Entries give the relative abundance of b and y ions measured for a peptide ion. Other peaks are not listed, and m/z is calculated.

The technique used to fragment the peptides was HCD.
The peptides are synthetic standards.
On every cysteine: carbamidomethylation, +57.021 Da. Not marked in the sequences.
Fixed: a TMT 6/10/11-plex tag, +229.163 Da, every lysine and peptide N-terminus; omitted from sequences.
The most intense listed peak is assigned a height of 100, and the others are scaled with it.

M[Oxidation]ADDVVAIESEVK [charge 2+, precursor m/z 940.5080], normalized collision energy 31
376.28	100	y1
377.21	27	b1
448.24	5	b2
475.34	65	y2
563.27	41	b3
604.39	12	y3
678.30	58	b4
691.42	70	y4
777.37	34	b5
820.46	72	y5
876.43	42	b6
933.55	52	y6
947.47	39	b7
1004.58	87	y7
1060.55	25	b8
1103.65	60	y8
1189.60	21	b9
1202.72	78	y9
1276.63	4	b10
1317.75	68	y10
1405.67	15	b11
1432.77	19	y11
1503.81	26	y12
1504.74	17	b12

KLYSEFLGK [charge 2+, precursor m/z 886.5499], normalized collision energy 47
376.28	25	y1
433.30	49	y2
475.81	5	b4 2+
540.33	4	b5 2+
546.38	19	y3
587.43	100	b1
693.45	12	y4
700.51	26	b2
822.49	3	y5
863.58	16	b3
909.52	3	y6
950.61	11	b4
1072.59	5	y7
1079.65	12	b5
1226.72	3	b6

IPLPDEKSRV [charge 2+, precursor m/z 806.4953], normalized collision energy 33
343.25	100	b1
361.22	1	y3
424.26	3	y5 2+
440.31	3	b2
530.30	2	y7 2+
553.39	7	b3
635.37	33	y9 2+
718.48	4	y4
747.96	7	b9 2+
765.47	10	b5
847.52	16	y5
894.51	1	b6
1059.60	9	y7
1172.68	2	y8
1269.74	80	y9

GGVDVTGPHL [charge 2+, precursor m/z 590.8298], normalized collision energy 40
269.16	27	y2
287.19	3	b1
344.21	7	b2
366.21	12	y3
423.24	9	y4
443.28	13	b3
524.28	6	y5
525.28	6	b9 2+
558.31	100	b4
623.35	3	y6
657.38	20	b5
758.42	14	b6
815.45	42	b7

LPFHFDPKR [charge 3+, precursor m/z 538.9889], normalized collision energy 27
175.12	11	y1
315.22	100	y3 2+
343.25	15	b1
362.72	4	b4 2+
372.73	1	y4 2+
440.31	2	b2
446.27	1	y5 2+
493.77	5	b6 2+
514.80	3	y6 2+
587.38	12	b3
629.43	7	y3
636.86	17	y8 2+
720.92	3	b8 2+
724.43	4	b4
744.46	1	y4
871.50	1	b5
891.52	1	y5
986.53	26	b6

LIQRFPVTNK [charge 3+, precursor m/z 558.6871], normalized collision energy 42
343.25	74	b1
370.75	76	b4 2+
376.28	98	y1
394.25	6	y5 2+
444.29	11	b5 2+
456.34	81	b2
490.32	43	y2
492.81	6	b6 2+
542.35	9	b7 2+
545.83	6	y7 2+
584.40	43	b3
591.37	100	y3
592.87	9	b8 2+
609.86	13	y8 2+
649.89	7	b9 2+
666.40	13	y9 2+
690.43	27	y4
787.49	69	y5
934.56	14	y6

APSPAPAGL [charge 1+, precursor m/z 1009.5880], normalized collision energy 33
260.16	3	y3
301.21	77	b1
357.21	100	y4
398.26	11	b2
428.25	7	y5
485.29	59	b3
525.30	48	y6
582.34	3	b4
612.34	7	y7
653.38	76	b5
709.39	46	y8
750.43	2	b6
821.47	11	b7
878.49	7	b8

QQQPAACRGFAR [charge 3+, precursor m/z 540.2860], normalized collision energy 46
120.08	13	F immonium
175.12	100	y1
246.16	9	y2
358.23	71	b1
393.22	6	y3
450.25	33	y4
486.29	75	b2
606.35	4	y5
614.35	52	b3
687.35	6	b10 2+
782.44	6	b5
837.41	4	y7
1005.50	6	y9
1261.62	6	y11

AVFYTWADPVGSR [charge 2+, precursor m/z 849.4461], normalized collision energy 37
175.12	6	y1
301.21	20	b1
319.17	2	y3
400.28	19	b2
515.29	100	y5
547.34	16	b3
701.36	1	y7
710.41	10	b4
811.46	9	b5
887.44	2	y8
988.48	2	y9
997.53	2	b6
1068.57	2	b7
1151.55	2	y10
1183.60	12	b8
1298.62	3	y11
1397.68	2	y12

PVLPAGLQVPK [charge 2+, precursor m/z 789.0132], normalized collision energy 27
376.28	3	y1
426.29	29	b2
473.33	93	y2
519.83	3	y8 2+
539.38	100	b3
572.40	10	y3
576.37	3	y9 2+
636.43	1	b4
700.46	7	y4
707.47	7	b5
764.49	6	b6
813.54	3	y5
870.56	6	y6
877.57	6	b7
941.60	2	y7
1005.63	11	b8
1038.65	54	y8
1104.70	29	b9
1151.73	7	y9
1250.80	1	y10

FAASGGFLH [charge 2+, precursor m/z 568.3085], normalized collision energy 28
156.08	96	y1
269.16	15	y2
377.24	3	b1
448.28	3	b2
473.25	1	y4
519.31	5	b3
530.27	1	y5
606.34	4	b4
617.30	1	y6
663.37	3	b5
720.39	30	b6
759.38	2	y8
867.46	85	b7
980.54	100	b8

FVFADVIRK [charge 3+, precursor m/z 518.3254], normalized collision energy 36
266.69	2	y2 2+
323.23	1	y3 2+
372.77	100	y4 2+
376.28	20	y1
377.24	9	b1
430.28	3	y5 2+
465.80	1	y6 2+
476.31	12	b2
539.33	6	y7 2+
588.87	12	y8 2+
589.35	7	b8 2+
623.38	9	b3
694.41	7	b4
809.44	50	b5
908.51	6	b6
930.59	2	y6